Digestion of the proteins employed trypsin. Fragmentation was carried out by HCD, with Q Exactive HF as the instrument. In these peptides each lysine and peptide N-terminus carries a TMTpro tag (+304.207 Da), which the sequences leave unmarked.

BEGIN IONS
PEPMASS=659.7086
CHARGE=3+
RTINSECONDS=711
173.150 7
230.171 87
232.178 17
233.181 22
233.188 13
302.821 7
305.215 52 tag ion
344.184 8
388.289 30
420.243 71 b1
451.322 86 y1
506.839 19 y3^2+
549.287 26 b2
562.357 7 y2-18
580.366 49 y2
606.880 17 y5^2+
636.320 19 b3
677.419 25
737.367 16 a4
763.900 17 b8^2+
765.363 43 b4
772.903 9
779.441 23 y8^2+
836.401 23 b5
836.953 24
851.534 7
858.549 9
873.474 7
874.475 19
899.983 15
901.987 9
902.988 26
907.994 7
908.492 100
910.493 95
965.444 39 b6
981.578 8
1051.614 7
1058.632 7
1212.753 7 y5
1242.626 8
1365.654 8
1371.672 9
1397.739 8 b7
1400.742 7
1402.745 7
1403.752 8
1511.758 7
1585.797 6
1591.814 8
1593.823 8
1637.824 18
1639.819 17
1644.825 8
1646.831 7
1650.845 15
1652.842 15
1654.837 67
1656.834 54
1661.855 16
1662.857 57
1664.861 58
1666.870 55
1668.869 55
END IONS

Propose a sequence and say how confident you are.
DESEAEKEK
P(correct): 99%
Other candidates: -